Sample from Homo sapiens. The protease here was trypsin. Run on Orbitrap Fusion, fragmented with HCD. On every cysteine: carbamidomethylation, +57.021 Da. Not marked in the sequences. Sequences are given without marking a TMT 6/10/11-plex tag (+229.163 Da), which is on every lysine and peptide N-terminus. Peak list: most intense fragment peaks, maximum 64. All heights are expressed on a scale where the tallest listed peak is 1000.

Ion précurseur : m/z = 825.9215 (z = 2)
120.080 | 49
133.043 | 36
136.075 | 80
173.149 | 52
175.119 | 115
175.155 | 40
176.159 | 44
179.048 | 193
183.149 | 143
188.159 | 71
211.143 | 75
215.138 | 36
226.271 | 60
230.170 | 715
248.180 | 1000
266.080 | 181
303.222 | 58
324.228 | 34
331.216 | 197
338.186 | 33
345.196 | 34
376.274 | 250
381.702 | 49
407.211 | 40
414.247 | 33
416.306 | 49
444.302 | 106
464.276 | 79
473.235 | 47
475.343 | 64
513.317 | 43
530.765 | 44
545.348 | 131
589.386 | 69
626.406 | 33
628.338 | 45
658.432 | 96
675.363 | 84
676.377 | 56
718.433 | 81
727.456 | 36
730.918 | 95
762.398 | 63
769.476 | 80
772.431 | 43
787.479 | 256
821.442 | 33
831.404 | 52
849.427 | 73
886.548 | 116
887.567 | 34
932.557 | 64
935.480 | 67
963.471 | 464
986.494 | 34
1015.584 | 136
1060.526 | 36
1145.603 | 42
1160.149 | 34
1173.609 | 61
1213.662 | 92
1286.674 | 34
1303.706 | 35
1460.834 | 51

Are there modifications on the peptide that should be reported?
Modifications to report: none.

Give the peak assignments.
y1+ +C: 179.048
y2+ +S: 266.080
b2+ +FS: 464.276
b4+ +PN: 675.363
b5+ +S: 762.398
b6+ +S: 849.427
b7+ +N: 963.471
b8+ +P: 1060.526
b9+ +I: 1173.609
a7+: 935.480
int(PII): 324.228
immonium F: 120.080
immonium C(cam): 133.043
tag ion: 230.170

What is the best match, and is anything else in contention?
FSPNSSNPIIVSC
Certainty: 99%
Could also be: none

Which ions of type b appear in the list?
b2, b4, b5, b6, b7, b8 and b9.

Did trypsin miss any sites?
Missed sites: 0.

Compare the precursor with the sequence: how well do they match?
The expected m/z is 825.9216, making the error -0.1 ppm.

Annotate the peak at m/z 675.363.
The annotation at m/z 675.363 is b4+, which stands for the first 4 residues (FSPN), charge 1+.